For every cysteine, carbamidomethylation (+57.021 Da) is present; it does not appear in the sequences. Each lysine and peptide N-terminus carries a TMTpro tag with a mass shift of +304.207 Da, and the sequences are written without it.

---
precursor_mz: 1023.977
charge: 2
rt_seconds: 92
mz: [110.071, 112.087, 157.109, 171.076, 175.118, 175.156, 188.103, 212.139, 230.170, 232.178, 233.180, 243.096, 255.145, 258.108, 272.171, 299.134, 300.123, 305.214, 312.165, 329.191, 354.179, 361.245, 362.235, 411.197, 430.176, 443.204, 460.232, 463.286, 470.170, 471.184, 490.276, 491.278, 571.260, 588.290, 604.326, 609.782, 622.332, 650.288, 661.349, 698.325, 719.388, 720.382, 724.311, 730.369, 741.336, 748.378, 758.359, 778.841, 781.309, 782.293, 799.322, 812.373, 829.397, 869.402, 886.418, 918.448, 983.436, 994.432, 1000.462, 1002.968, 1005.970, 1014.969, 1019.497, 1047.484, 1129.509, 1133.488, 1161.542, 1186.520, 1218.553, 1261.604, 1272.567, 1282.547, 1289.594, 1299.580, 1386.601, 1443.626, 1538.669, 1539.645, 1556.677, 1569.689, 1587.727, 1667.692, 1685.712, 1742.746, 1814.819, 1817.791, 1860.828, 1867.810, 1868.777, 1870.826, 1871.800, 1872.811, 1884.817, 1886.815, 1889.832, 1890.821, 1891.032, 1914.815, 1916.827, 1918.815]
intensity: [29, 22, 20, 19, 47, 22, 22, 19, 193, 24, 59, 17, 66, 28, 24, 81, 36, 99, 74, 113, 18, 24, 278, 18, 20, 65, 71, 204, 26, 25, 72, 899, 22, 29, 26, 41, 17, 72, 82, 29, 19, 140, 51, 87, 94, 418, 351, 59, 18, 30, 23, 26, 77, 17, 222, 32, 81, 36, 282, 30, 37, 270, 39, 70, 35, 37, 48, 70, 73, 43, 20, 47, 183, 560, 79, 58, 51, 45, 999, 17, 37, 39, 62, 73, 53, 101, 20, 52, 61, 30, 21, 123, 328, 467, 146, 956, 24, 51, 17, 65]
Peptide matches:
1. GEP[+15.9949]GSP[+15.9949]GENGAP[+15.9949]GQMGPR - fair, 75%
2. other - speculative, 25%
Ion assignments: {"112.087": "imm R-17", "157.109": "y1-18", "171.076": "internal-P[+15.9949]G", "175.118": "y1", "243.096": "internal-EP[+15.9949]", "255.145": "y2-17", "258.108": "internal-P[+15.9949]GS", "272.171": "y2", "299.134": "internal-P[+15.9949]GQ", "305.214": "tag ion", "312.165": "y3-17", "329.191": "y3", "362.235": "b1", "430.176": "internal-P[+15.9949]GQM", "443.204": "y4-17", "460.232": "y4", "463.286": "a2", "471.184": "internal-P[+15.9949]GENG", "491.278": "b2", "571.260": "y5-17", "588.290": "y5", "604.326": "b3", "650.288": "y13^2", "661.349": "b4", "720.382": "a5", "730.369": "b5-18", "741.336": "y7-17", "748.378": "b5", "758.359": "y7", "778.841": "y16^2", "812.373": "y8-17", "829.397": "y8", "886.418": "y9", "918.448": "b7", "983.436": "y10-17", "1000.462": "y10", "1014.969": "prec-18^2", "1019.497": "a8", "1047.484": "b8", "1129.509": "y11", "1161.542": "b9", "1186.520": "y12", "1218.553": "b10", "1272.567": "b11-17", "1282.547": "y13-17", "1289.594": "b11", "1299.580": "y13", "1386.601": "y14", "1443.626": "y15", "1538.669": "y16-18", "1539.645": "y16-17", "1556.677": "y16", "1587.727": "b14", "1667.692": "y17-18", "1685.712": "y17"}

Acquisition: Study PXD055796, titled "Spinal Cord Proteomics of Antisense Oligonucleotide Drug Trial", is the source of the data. Sample species: Homo sapiens. Sample details: run type: fraction series; material: spinal cord tissue; extract: high-pH reversed-phase peptide fraction; fraction: 28. The enzyme used for digestion was trypsin. Run on Orbitrap Astral, fragmented with HCD.